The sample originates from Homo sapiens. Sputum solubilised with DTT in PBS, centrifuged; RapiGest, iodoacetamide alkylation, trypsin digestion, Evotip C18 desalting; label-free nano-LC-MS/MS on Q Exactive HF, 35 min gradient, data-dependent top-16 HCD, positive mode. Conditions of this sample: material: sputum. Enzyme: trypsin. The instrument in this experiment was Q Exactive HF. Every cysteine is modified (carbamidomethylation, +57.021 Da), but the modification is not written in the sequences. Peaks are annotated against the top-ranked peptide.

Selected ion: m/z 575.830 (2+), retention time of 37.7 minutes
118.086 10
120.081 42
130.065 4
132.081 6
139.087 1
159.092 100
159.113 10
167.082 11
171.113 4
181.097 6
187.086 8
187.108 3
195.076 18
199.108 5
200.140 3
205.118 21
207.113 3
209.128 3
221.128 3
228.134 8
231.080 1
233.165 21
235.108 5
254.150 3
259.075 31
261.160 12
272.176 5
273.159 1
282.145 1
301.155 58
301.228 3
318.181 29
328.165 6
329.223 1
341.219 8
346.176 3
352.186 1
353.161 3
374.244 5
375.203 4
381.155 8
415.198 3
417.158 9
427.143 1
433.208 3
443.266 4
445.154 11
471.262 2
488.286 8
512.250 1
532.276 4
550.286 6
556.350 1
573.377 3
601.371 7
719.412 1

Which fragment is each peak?
* 118.086 = y1 +V
* 205.118 = y2 +S
* 352.186 = y3 +F
* 550.286 = y5 +PT
* 261.160 = b2 +FI
* 374.244 = b3 +L
* 488.286 = b4 +N
* 601.371 = b5 +L
* 187.108 = y2-H2O
* 532.276 = y5-H2O
* 471.262 = b4-NH3
* 233.165 = a2
* 573.377 = a5
* 328.165 = internal-PTF-H2O
* 341.219 = internal-ILN
* 346.176 = internal-PTF
* 433.208 = internal-PTFS
* 120.081 = imm(F)

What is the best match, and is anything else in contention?
FILNLPTFSV
Estimated probability: 0.99
Close rivals: none close

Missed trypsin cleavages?
Zero.

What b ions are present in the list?
b2, b3, b4 and b5.